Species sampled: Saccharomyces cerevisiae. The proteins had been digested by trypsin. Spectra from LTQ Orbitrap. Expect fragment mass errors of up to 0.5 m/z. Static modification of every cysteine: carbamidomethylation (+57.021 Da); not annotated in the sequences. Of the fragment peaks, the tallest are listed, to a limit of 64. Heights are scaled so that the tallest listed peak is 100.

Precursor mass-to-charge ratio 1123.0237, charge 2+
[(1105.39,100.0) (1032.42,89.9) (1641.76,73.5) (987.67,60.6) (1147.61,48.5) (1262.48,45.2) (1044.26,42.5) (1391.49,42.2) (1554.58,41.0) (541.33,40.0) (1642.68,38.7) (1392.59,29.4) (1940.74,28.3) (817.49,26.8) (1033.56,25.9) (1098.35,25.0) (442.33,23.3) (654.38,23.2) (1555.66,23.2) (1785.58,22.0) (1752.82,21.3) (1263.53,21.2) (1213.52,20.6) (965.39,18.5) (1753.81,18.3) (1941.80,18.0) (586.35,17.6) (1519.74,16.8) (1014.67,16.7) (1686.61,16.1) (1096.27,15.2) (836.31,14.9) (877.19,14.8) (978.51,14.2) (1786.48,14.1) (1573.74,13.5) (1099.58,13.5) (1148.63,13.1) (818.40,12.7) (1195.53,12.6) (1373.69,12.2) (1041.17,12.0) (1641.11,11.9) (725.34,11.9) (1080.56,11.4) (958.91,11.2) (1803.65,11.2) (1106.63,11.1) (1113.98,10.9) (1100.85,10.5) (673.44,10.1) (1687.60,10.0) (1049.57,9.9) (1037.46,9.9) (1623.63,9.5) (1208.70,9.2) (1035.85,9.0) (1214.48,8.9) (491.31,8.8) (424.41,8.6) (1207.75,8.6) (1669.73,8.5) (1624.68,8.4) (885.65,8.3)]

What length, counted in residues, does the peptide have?
The peptide is 20 residues long.

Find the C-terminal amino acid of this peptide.
Lysine, written K.

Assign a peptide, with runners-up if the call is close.
GTIGFQSYEDDSQYIVHSAK (99%)

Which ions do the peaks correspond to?
m/z 442.33: y4
m/z 541.33: y5
m/z 654.38: y6
m/z 817.49: y7
m/z 1032.42: y9
m/z 1147.61: y10
m/z 1262.48: y11
m/z 1391.49: y12
m/z 1554.58: y13
m/z 1641.76: y14
m/z 885.65: y15^2
m/z 958.91: y16^2
m/z 987.67: y17^2
m/z 1044.26: y18^2
m/z 1098.35: b10
m/z 1213.52: b11
m/z 1803.65: b16
m/z 1940.74: b17
m/z 1373.69: y12-H2O
m/z 1623.63: y14-H2O
m/z 1752.82: y15-NH3
m/z 586.35: b6-H2O
m/z 673.44: b7-H2O
m/z 836.31: b8-H2O
m/z 965.39: b9-H2O
m/z 1080.56: b10-H2O
m/z 1195.53: b11-H2O
m/z 1573.74: b14-H2O
m/z 1686.61: b15-H2O
m/z 1014.67: b18^2 or y9-H2O
m/z 1113.98: precursor-H2O^2
m/z 818.40: y7 isotope
m/z 1033.56: y9 isotope
m/z 1148.63: y10 isotope
m/z 1214.48: b11 isotope
m/z 1263.53: y11 isotope
m/z 1392.59: y12 isotope
m/z 1555.66: y13 isotope
m/z 1624.68: y14-H2O isotope
m/z 1642.68: y14 isotope
m/z 1687.60: b15-H2O isotope
m/z 1753.81: y15-NH3 isotope
m/z 1941.80: b17 isotope

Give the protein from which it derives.
Pre-mRNA-processing factor 19 (PRP19, P32523), residues 309 to 328.

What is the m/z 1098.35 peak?
At m/z 1098.35 the ion is b10, which denotes the first 10 residues (GTIGFQSYED), charge 1+.